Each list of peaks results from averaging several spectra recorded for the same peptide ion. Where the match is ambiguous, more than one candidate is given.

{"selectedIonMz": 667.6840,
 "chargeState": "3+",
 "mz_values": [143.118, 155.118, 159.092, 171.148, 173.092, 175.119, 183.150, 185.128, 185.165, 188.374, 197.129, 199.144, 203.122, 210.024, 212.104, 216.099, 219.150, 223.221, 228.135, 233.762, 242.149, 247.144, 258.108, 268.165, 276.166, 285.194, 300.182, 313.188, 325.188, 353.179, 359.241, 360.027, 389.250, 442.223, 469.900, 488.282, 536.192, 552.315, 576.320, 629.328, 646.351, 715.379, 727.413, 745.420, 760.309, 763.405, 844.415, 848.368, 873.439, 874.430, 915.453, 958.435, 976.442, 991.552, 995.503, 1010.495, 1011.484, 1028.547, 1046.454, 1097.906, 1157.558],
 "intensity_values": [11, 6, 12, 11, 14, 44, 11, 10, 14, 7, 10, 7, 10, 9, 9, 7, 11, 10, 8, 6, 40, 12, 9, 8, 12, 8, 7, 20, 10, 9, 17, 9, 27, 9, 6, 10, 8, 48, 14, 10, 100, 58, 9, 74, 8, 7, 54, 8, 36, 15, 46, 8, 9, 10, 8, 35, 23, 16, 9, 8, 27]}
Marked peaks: 175.119 -> y1 +R, 359.241 -> y3 +LA, 488.282 -> y4 +E, 646.351 -> y6 +AS, 745.420 -> y7 +V, 991.552 -> y9 +FV, 1010.495 -> b9, 1157.558 -> b10 +F, 629.328 -> y6-NH3, 727.413 -> y7-H2O, 185.165 -> a2, 159.092 -> imm. W, 1011.484 -> b9 isotope
Matches:
  LVWNHMTGAFVVASELAR (confidence 0.90)
PTMs: none; Explained intensity: 35%; Bond coverage: 7 of 17; From protein: Antigen 43 (flu, P39180); Position in protein: 11-28; Taxon: Escherichia coli; Order taken from the database: L1-A9, A13-S14, L16-A17

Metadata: Sampled organism(s): Escherichia coli. Fragmentation: HCD.